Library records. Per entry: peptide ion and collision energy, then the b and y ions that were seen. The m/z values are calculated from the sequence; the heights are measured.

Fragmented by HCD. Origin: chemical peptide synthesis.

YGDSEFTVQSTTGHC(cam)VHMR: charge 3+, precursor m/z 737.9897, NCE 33
```text
1660.768 (4%) "y(14)"
1513.700 (11%) "y(13)"
1412.652 (19%) "y(12)"
1316.564 (8%) "b(12)"
1313.584 (78%) "y(11)"
1185.525 (100%) "y(10)"
1098.493 (47%) "y(9)"
1024.949 (21%) "y(18)++"
997.445 (71%) "y(8)"
996.439 (11%) "y(17)++"
938.925 (15%) "y(16)++"
896.398 (63%) "y(7)"
895.409 (13%) "y(15)++"
839.376 (33%) "y(6)"
830.888 (42%) "y(14)++"
757.354 (42%) "y(13)++"
706.830 (45%) "y(12)++"
702.317 (45%) "y(5)"
657.296 (26%) "y(11)++"
593.266 (28%) "y(10)++"
552.194 (6%) "b(5)"
549.750 (12%) "y(9)++"
542.287 (18%) "y(4)"
499.226 (8%) "y(8)++"
448.703 (5%) "y(7)++"
443.218 (42%) "y(3)"
423.151 (12%) "b(4)"
420.192 (12%) "y(6)++"
336.119 (56%) "b(3)"
306.159 (27%) "y(2)"
221.092 (47%) "b(2)"
175.119 (39%) "y(1)"
```

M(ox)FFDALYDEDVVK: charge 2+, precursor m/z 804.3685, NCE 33
```text
1313.626 (22%) "y(11)"
1166.558 (26%) "y(10)"
1051.531 (14%) "y(9)"
980.494 (16%) "y(8)"
867.409 (22%) "y(7)"
704.346 (15%) "y(6)"
589.319 (17%) "y(5)"
460.277 (8%) "y(4)"
442.180 (17%) "b(3)"
295.111 (46%) "b(2)"
246.181 (86%) "y(2)"
147.113 (100%) "y(1)"
```

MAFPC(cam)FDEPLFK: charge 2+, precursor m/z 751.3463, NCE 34
```text
1370.645 (4%) "y(11)"
1299.608 (6%) "y(10)"
1152.539 (100%) "y(9)"
1055.487 (57%) "y(8)"
895.456 (50%) "y(7)"
748.388 (22%) "y(6)"
650.308 (9%) "y(10)++"
633.361 (21%) "y(5)"
576.773 (69%) "y(9)++"
528.247 (4%) "y(8)++"
504.318 (83%) "y(4)"
407.265 (4%) "y(3)"
350.153 (28%) "b(3)"
294.181 (41%) "y(2)"
203.085 (86%) "b(2)"
147.113 (19%) "y(1)"
```

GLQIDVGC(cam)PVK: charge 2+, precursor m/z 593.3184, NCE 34
```text
1015.524 (15%) "y(9)"
887.466 (78%) "y(8)"
774.381 (100%) "y(7)"
659.354 (62%) "y(6)"
560.286 (71%) "y(5)"
503.265 (17%) "y(4)"
343.234 (84%) "y(3)"
299.171 (51%) "b(3)"
246.181 (8%) "y(2)"
171.113 (46%) "b(2)"
147.113 (33%) "y(1)"
```

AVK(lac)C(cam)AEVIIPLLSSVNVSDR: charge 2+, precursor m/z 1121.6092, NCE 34
```text
1711.959 (6%) "y(16)"
1640.922 (9%) "y(15)"
1511.879 (12%) "y(14)"
1412.811 (32%) "y(13)"
1299.727 (36%) "y(12)"
1186.643 (100%) "y(11)"
1089.590 (2%) "y(10)"
1086.091 (2%) "y(19)++"
976.506 (5%) "y(9)"
863.422 (9%) "y(8)"
830.408 (2%) "b(7)"
776.390 (4%) "y(7)"
731.339 (1%) "b(6)"
689.358 (1%) "y(6)"
590.289 (4%) "y(5)"
476.246 (2%) "y(4)"
377.178 (5%) "y(3)"
371.229 (16%) "b(3)"
290.146 (1%) "y(2)"
175.119 (16%) "y(1)"
171.113 (2%) "b(2)"
```

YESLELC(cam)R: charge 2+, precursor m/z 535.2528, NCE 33
```text
906.435 (22%) "y(7)"
777.392 (100%) "y(6)"
735.356 (1%) "b(6)"
690.360 (14%) "y(5)"
577.276 (24%) "y(4)"
493.229 (1%) "b(4)"
448.234 (16%) "y(3)"
380.145 (5%) "b(3)"
345.684 (1%) "y(5)++"
335.150 (5%) "y(2)"
293.113 (21%) "b(2)"
175.119 (7%) "y(1)"
```

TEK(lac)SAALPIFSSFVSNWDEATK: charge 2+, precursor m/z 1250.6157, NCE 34
```text
1727.828 (97%) "y(15)"
1370.622 (48%) "y(12)"
1196.558 (42%) "y(10)"
1049.490 (44%) "y(9)"
950.421 (100%) "y(8)"
863.389 (43%) "y(7)"
660.320 (61%) "b(6)"
642.299 (72%) "y(11)++"
563.267 (65%) "y(5)"
448.240 (38%) "y(4)"
431.214 (95%) "b(3)"
147.113 (41%) "y(1)"
```

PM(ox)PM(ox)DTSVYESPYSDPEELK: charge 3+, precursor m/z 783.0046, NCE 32
```text
1456.648 (2%) "y(12)"
1293.584 (11%) "y(11)"
1164.542 (30%) "y(10)"
1077.510 (80%) "y(9)"
1054.422 (12%) "b(9)"
980.457 (20%) "y(8)"
891.359 (65%) "b(8)"
817.394 (38%) "y(7)"
792.290 (14%) "b(7)"
730.362 (7%) "y(6)"
705.258 (7%) "b(6)"
615.335 (100%) "y(5)"
582.775 (18%) "y(10)++"
539.259 (52%) "y(9)++"
260.197 (26%) "y(2)"
245.095 (23%) "b(2)"
147.113 (49%) "y(1)"
```

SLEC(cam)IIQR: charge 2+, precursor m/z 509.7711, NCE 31
```text
931.503 (1%) "y(7)"
818.419 (100%) "y(6)"
689.376 (71%) "y(5)"
603.281 (1%) "b(5)"
529.346 (31%) "y(4)"
490.197 (5%) "b(4)"
466.255 (6%) "y(7)++"
416.262 (43%) "y(3)"
409.713 (2%) "y(6)++"
345.192 (6%) "y(5)++"
330.166 (8%) "b(3)"
303.178 (30%) "y(2)"
265.176 (1%) "y(4)++"
201.123 (65%) "b(2)"
175.119 (37%) "y(1)"
```

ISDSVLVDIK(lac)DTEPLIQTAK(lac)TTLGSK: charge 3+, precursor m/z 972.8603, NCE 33
```text
1774.943 (7%) "y(16)"
1697.884 (2%) "b(15)"
1659.916 (5%) "y(15)"
1558.869 (5%) "y(14)"
1487.748 (4%) "b(13)"
1429.826 (84%) "y(13)"
1358.729 (4%) "y(24)++"
1358.705 (4%) "b(12)"
1332.773 (12%) "y(12)"
1257.657 (3%) "b(11)"
1219.689 (53%) "y(11)"
1142.630 (6%) "b(10)"
1106.605 (100%) "y(10)"
1044.575 (3%) "y(18)++"
978.547 (95%) "y(9)"
942.514 (13%) "b(9)"
877.499 (62%) "y(8)"
829.430 (24%) "b(8)"
806.462 (54%) "y(7)"
744.377 (5%) "b(13)++"
715.417 (40%) "y(13)++"
714.403 (28%) "b(7)"
615.335 (25%) "b(6)"
610.348 (3%) "y(11)++"
606.346 (54%) "y(6)"
553.806 (3%) "y(10)++"
505.298 (31%) "y(5)"
502.251 (55%) "b(5)"
489.777 (2%) "y(9)++"
439.253 (3%) "y(8)++"
404.250 (24%) "y(4)"
403.735 (3%) "y(7)++"
403.182 (11%) "b(4)"
316.150 (42%) "b(3)"
291.166 (45%) "y(3)"
234.145 (12%) "y(2)"
201.123 (13%) "b(2)"
147.113 (14%) "y(1)"
```

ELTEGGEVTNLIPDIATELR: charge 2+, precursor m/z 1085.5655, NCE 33
```text
1697.907 (10%) "y(16)"
1640.885 (5%) "y(15)"
1583.864 (3%) "y(14)"
1454.821 (15%) "y(13)"
1355.753 (38%) "y(12)"
1254.705 (15%) "y(11)"
1143.553 (3%) "b(11)"
1140.662 (18%) "y(10)"
1027.578 (28%) "y(9)"
916.426 (2%) "b(9)"
914.494 (100%) "y(8)"
817.441 (5%) "y(7)"
716.310 (4%) "b(7)"
702.414 (24%) "y(6)"
589.330 (9%) "y(5)"
417.246 (2%) "y(3)"
344.182 (3%) "b(3)"
288.203 (5%) "y(2)"
243.134 (8%) "b(2)"
175.119 (10%) "y(1)"
```

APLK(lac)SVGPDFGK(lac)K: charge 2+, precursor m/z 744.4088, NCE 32
```text
1416.773 (1%) "y(12)"
1341.705 (2%) "b(12)"
1319.721 (16%) "y(11)"
1206.636 (30%) "y(10)"
1141.589 (2%) "b(11)"
1084.567 (5%) "b(10)"
1006.520 (100%) "y(9)"
937.499 (11%) "b(9)"
919.488 (41%) "y(8)"
820.420 (99%) "y(7)"
763.398 (23%) "y(6)"
725.419 (14%) "b(7)"
708.890 (16%) "y(12)++"
668.398 (6%) "b(6)"
666.346 (6%) "y(5)"
660.364 (1%) "y(11)++"
603.822 (4%) "y(10)++"
571.298 (3%) "b(11)++"
569.329 (11%) "b(5)"
551.319 (43%) "y(4)"
482.297 (26%) "b(4)"
404.250 (31%) "y(3)"
382.203 (1%) "y(6)++"
347.229 (12%) "y(2)"
282.181 (30%) "b(3)"
169.097 (68%) "b(2)"
147.113 (30%) "y(1)"
```

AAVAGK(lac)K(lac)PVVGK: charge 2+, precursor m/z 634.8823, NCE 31
```text
1197.720 (1%) "y(11)"
1126.683 (5%) "y(10)"
1122.652 (1%) "b(11)"
1065.630 (2%) "b(10)"
1027.615 (71%) "y(9)"
966.562 (3%) "b(9)"
956.578 (77%) "y(8)"
899.556 (14%) "y(7)"
867.493 (1%) "b(8)"
770.441 (10%) "b(7)"
699.440 (48%) "y(6)"
599.364 (1%) "y(11)++"
570.325 (10%) "b(6)"
563.845 (6%) "y(10)++"
514.311 (25%) "y(9)++"
499.324 (100%) "y(5)"
483.785 (1%) "b(9)++"
478.792 (18%) "y(8)++"
450.282 (13%) "y(7)++"
434.250 (1%) "b(8)++"
402.271 (5%) "y(4)"
385.724 (1%) "b(7)++"
370.208 (5%) "b(5)"
313.187 (18%) "b(4)"
303.203 (35%) "y(3)"
242.150 (93%) "b(3)"
204.134 (74%) "y(2)"
147.113 (11%) "y(1)"
143.081 (40%) "b(2)"
```

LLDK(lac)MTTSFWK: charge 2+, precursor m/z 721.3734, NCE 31
```text
1328.656 (2%) "y(10)"
1215.571 (100%) "y(9)"
1100.544 (9%) "y(8)"
900.428 (40%) "y(7)"
769.388 (43%) "y(6)"
668.340 (35%) "y(5)"
664.831 (7%) "y(10)++"
567.293 (12%) "y(4)"
550.776 (10%) "y(8)++"
542.318 (12%) "b(4)"
480.261 (17%) "y(3)"
342.202 (21%) "b(3)"
333.192 (24%) "y(2)"
227.175 (35%) "b(2)"
147.113 (42%) "y(1)"
```